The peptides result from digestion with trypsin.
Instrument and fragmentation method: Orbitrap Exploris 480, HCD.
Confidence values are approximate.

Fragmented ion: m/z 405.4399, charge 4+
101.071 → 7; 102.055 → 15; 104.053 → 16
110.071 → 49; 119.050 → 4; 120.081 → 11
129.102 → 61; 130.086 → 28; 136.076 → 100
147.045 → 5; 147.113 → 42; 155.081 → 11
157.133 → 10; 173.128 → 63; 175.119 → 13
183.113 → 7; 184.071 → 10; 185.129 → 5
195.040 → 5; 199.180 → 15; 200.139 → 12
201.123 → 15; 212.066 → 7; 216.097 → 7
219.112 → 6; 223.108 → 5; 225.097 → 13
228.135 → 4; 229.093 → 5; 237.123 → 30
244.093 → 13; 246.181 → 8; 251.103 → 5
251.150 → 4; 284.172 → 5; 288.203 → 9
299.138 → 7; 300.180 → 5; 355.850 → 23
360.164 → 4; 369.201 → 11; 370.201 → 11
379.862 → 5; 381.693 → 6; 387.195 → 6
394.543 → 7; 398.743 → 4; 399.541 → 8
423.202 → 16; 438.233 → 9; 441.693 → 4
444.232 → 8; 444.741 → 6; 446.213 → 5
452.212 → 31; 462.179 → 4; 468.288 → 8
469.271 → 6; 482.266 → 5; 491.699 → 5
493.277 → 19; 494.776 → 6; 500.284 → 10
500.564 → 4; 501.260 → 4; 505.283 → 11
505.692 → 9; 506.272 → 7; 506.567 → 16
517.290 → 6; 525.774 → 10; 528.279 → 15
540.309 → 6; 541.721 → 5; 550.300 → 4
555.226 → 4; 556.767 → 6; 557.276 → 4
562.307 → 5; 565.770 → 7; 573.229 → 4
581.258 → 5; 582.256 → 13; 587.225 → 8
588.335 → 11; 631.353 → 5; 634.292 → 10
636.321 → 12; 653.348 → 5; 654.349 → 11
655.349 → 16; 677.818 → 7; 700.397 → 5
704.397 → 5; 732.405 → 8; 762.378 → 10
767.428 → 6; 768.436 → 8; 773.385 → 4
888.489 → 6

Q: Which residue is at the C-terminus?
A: Lysine, i.e. K.

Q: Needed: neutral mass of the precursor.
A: The neutral mass is 1617.730 Da, from (m/z − 1.00728) × 4.

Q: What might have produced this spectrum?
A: {"TYSHEVEHMC(cam)VVK": 0.99}

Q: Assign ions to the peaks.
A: 102.055 [imm. E], 104.053 [imm. M], 110.071 [imm. H], 129.102 [y(1)-H2O+], 130.086 [y(1)-NH3+], 136.076 [imm. Y], 147.113 [y(1)+], 173.128 [y(3)++], 223.108 [int(YS-CO)], 225.097 [int(SH)], 237.123 [a(2)+], 246.181 [y(2)+], 251.103 [int(YS)], 387.195 [y(6)++], 423.202 [y(10)+++], 452.212 [y(11)+++], 505.283 [y(4)+], 506.567 [y(12)+++], 556.767 [y(9)-H2O++], 565.770 [y(9)++], 636.321 [y(5)+], 677.818 [y(11)++], 773.385 [y(6)+]

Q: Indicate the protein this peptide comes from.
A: NifU homolog involved in Fe-S cluster formation (BT_0174, Q8ABD6, Bacteroides thetaiotaomicron), residues 2 to 14 (other genes whose proteins hold it: 5).

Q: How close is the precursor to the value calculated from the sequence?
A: Using the theoretical m/z of 405.4393, one obtains an error of +1.6 ppm.

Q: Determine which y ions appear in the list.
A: y1, y2, y3, y4, y5, y6, y9, y10, y11 and y12.